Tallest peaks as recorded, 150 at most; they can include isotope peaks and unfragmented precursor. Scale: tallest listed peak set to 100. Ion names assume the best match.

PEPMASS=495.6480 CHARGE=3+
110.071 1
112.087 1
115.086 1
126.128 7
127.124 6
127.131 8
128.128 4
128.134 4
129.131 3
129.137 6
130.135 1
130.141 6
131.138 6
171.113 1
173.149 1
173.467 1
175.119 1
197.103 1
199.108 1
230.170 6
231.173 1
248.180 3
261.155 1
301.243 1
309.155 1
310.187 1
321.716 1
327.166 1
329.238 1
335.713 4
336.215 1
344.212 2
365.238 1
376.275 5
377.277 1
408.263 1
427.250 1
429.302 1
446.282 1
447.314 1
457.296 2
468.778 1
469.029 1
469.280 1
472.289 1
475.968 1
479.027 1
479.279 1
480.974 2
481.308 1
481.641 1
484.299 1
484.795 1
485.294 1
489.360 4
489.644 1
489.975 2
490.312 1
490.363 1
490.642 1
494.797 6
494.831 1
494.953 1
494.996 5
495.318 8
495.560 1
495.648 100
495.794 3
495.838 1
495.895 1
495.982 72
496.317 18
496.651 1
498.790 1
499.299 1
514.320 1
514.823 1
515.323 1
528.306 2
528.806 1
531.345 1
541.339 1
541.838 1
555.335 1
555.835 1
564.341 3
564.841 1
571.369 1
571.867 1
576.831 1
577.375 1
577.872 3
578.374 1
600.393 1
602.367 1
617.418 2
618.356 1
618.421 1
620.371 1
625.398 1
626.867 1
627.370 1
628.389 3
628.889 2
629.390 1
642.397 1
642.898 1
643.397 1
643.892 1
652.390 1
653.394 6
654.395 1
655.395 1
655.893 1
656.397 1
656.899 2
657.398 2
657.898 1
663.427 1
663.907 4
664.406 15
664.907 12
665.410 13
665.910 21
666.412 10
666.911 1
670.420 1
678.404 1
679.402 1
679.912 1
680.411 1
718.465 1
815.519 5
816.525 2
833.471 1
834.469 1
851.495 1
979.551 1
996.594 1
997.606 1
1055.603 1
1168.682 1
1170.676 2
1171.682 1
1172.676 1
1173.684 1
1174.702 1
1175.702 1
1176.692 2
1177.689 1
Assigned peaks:
376.275  y1 +K(tmt)
489.360  y2 +I
617.418  y3 +Q
718.465  y4 +T
815.519  y5 +P
408.263  y5^2
571.369  y8^2 +LGR
344.212  b1 +(tmt)-N
457.296  b2 +L
514.320  b3 +G
670.420  b4 +R
335.713  b4^2
498.790  b7^2 +PTQ
555.335  b8^2 +I
600.393  y3-NH3
653.394  b4-NH3
851.495  b6-NH3
979.551  b7-NH3
429.302  a2
489.644  precursor-H2O^3
489.975  precursor-NH3^3
495.648  precursor^3
309.155  internal-PTQ-H2O
327.166  internal-PTQ
112.087  immonium R-NH3
230.170  cleaved tag
126.128  reporter ion
127.124  reporter ion
127.131  reporter ion
128.128  reporter ion
128.134  reporter ion
129.131  reporter ion
129.137  reporter ion
130.135  reporter ion
130.141  reporter ion
131.138  reporter ion
231.173  cleaved tag M+1
336.215  b4^2 M+1
377.277  y1 M+1
490.312  precursor-NH3^3 M+1
490.642  precursor-NH3^3 M+2
515.323  b3 M+1
555.835  b8^2 M+1
571.867  y8^2 M+1
618.421  y3 M+1
654.395  b4-NH3 M+1
655.395  b4-NH3 M+2
816.525  y5 M+1
Proposed peptide: (tmt)-NLGRPTQIK(tmt) (99%)
Calculated mass: 1483.9240 Da
Explained intensity: 44%
Order not shown by the fragments: none

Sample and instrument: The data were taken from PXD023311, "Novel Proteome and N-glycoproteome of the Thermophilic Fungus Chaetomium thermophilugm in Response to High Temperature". Material from Thermochaetoides thermophila was analysed. Conditions of this sample: strain: CGMCC 3.17990; material: mycelium; medium: CCM medium; time: 3 days growth; temperature: 30, 50 and 55 °C mixed in one TMT set; fraction: 15. The proteins were cleaved with trypsin. Run on Q Exactive Plus, fragmented with HCD.